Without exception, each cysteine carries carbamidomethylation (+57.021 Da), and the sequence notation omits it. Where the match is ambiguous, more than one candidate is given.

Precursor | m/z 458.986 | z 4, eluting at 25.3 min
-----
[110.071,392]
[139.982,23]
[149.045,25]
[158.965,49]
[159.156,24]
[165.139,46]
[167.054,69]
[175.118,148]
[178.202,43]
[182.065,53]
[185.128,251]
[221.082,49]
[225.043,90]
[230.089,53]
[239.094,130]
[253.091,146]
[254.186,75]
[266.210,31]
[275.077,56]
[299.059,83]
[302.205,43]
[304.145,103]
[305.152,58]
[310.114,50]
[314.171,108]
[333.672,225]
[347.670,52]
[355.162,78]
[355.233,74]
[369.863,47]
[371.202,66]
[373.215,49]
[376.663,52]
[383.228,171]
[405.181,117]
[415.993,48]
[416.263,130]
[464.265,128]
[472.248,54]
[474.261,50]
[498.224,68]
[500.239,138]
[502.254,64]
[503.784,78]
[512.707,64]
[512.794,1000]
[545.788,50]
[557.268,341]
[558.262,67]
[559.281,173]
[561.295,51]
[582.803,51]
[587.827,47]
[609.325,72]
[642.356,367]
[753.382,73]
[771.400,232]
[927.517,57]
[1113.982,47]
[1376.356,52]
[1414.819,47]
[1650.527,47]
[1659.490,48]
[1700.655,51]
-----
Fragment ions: imm. H at 110.071, y1 at 175.118, internal HD at 253.091, internal PK(+28.03) at 254.186, internal GHD at 310.114, b6++ at 347.670, internal PEQ at 355.162, b3 at 371.202, internal PK(+28.03)E at 383.228, b7++ at 405.181, y3 at 416.263, y7++ at 464.265, a4 at 472.248, b4 at 500.239, y8-H2O++ at 503.784, y8++ at 512.794, b5 at 557.268, y9-H2O++ at 561.295, internal PK(+28.03)EPE at 609.325, y5 at 642.356, y6-H2O at 753.382, y6 at 771.400, y7 at 927.517
Proposed peptide: R(+28.03)GEEGHDPK(+28.03)EPEQLR
Certainty: strong
Calculated mass: 1831.9177 Da
Explained intensity: 59%
Bond coverage: 10 of 14
Species: Mus musculus
Residues the ladder does not order: R1-E3, P11-E12, Q13-L14

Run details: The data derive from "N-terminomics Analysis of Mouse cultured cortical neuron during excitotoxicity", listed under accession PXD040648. Sampled organism(s): Mus musculus. The protease here was trypsin. Instrument = LTQ Orbitrap; fragmentation = HCD.